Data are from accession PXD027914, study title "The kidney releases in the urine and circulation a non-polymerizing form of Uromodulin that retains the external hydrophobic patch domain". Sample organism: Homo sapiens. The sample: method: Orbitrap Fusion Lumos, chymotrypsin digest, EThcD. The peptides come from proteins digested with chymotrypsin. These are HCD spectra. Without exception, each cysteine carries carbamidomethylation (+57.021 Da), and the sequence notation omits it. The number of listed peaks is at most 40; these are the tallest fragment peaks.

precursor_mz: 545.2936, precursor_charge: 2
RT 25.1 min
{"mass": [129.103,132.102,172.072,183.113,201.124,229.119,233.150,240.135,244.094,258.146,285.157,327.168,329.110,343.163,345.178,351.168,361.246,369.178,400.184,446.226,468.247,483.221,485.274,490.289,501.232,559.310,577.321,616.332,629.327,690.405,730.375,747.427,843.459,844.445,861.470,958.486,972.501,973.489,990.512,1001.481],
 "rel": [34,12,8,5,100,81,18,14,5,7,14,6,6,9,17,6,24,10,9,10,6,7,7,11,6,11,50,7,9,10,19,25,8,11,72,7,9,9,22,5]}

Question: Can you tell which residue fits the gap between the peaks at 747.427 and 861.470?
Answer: The step is 114.043; asparagine (N) has residue mass 114.043 and matches it.

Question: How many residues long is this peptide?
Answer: A total of 10 residues.

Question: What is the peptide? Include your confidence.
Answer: VENGLSEKTL
Confidence: 99%

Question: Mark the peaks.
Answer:
  201.12 a2
  229.12 b2
  861.47 y8
  577.32 y5
  747.43 y7
  361.25 y3
  990.51 y9
  233.15 y2
  345.18 SEK internal
  285.16 NGL internal
  240.14 EK-H2O internal
  132.10 y1
  844.45 y8-NH3
  490.29 y4
  559.31 y5-H2O
  446.23 SEKT internal
  690.41 y6
  400.18 b4
  972.50 y9-H2O
  973.49 y9-NH3
  343.16 b3
  172.07 NG internal
  843.46 y8-H2O
  958.49 b9
  258.15 EK internal
  327.17 SEK-H2O internal
  244.09 EN internal

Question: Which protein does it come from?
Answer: Plasma serine protease inhibitor (SERPINA5, P05154), residues 278 to 287.

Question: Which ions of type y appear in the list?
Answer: y1, y2, y3, y4, y5, y6, y7, y8 and y9.

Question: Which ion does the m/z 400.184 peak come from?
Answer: Assignment for m/z 400.184: b4, i.e. the first 4 residues (VENG), charge 1+.

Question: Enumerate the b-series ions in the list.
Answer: b2, b3, b4 and b9.